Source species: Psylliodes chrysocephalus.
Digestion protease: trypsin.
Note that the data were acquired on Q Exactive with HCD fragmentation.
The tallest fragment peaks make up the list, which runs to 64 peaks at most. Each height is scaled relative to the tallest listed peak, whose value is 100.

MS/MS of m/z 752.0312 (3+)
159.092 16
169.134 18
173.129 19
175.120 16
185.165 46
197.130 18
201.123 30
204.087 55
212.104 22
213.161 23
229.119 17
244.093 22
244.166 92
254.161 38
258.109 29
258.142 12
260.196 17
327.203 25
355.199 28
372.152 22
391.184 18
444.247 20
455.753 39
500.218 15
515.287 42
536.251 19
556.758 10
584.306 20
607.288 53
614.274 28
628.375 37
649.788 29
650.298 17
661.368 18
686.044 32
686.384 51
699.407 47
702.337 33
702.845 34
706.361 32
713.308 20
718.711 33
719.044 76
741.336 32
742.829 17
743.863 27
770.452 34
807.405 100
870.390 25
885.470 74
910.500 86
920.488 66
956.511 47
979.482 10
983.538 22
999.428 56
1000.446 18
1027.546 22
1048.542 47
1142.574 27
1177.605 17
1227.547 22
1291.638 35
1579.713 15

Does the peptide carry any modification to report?
Modifications to report: none.

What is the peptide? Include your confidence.
KEQEPEEELDAADAALAAEPK (prob. 0.99)

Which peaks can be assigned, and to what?
y2 = 244.166, y9 = 885.470, b8 = 999.428, y10 = 956.511, y7 = 699.407, y5 = 515.287, y6 = 628.375, y8 = 770.452, b6 = 741.336, internal DAA = 258.109, b11^2 = 649.788, b10^2 = 614.274, y3-H2O = 355.199, y12 = 1142.574, b7 = 870.390, internal AALA = 327.203, b10 = 1227.547, y11 = 1027.546, y4 = 444.247, b13^2 = 742.829, b8^2 = 500.218, b2 = 258.142, b9^2 = 556.758